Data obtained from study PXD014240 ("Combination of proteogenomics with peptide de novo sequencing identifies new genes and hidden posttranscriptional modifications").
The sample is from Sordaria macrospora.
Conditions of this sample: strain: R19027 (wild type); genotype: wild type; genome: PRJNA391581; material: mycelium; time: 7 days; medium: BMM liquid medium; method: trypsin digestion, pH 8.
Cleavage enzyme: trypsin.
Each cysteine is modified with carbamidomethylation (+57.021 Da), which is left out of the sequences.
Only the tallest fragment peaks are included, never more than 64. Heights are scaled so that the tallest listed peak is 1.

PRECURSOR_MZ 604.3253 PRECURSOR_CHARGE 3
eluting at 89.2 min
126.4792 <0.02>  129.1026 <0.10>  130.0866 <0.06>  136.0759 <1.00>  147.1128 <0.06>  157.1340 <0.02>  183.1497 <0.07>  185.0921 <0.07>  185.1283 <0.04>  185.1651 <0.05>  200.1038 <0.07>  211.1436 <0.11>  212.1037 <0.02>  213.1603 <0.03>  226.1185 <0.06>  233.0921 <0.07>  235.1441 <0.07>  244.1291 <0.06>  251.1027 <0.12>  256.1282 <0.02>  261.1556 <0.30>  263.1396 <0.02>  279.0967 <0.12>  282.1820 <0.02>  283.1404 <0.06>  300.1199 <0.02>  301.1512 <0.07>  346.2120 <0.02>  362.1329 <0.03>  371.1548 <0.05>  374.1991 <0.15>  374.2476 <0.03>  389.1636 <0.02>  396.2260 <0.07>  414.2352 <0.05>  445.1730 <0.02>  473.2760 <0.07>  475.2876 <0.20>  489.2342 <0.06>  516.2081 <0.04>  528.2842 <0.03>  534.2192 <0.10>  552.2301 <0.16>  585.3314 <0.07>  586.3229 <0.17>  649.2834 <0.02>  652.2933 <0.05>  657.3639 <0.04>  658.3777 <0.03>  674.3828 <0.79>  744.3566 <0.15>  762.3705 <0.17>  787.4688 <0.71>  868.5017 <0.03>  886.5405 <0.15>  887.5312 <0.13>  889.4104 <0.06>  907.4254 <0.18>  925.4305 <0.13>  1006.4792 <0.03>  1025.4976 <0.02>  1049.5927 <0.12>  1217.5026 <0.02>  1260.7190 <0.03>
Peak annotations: y1 +K at 147.1128, y2 +N at 261.1556, y4 +TL at 475.2876, y6 +AQ at 674.3828, y7 +L at 787.4688, y8 +V at 886.5405, y9 +Y at 1049.5927, b2 +YD at 279.0967, b5 +TTA at 552.2301, b6 +P at 649.2834, b7 +L at 762.3705, b8 +Y at 925.4305, y1-H2O at 129.1026, y1-NH3 at 130.0866, y2-NH3 at 244.1291, y5-H2O at 585.3314, y5-NH3 at 586.3229, b3-H2O at 362.1329, b5-H2O at 534.2192, b7-H2O at 744.3566, b8-H2O at 907.4254, b9-H2O at 1006.4792, a2 at 251.1027, internal LA-CO at 157.1340, internal PL-CO at 183.1497, internal LA at 185.1283, internal VL-CO at 185.1651, internal AQ at 200.1038, internal PL at 211.1436, internal VL at 213.1603, internal YV-CO at 235.1441, internal YV at 263.1396, internal APL at 282.1820, internal AQT-H2O at 283.1404, internal AQT at 301.1512, internal DTTA at 389.1636, internal LAQT at 414.2352, internal PLYV at 473.2760, imm. Y at 136.0759
Proposed peptides:
  YDTTAPLYVLAQTLNK (prob. 0.99)
Molecular formula: C83H131N19O26
Calculated mass: 1809.9513 Da
Precursor mass error: +1.5 ppm
Matched intensity: 83%
Bonds covered: 10 of 15
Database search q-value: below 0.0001
Protein: alpha-amylase (SMACR_03618, A0A8S9A1M9)
Location: 376-391
Protein's organism: Sordaria macrospora
Stretches of unproven order: Y1-D2, T3-A5, A11-Q12, T13-L14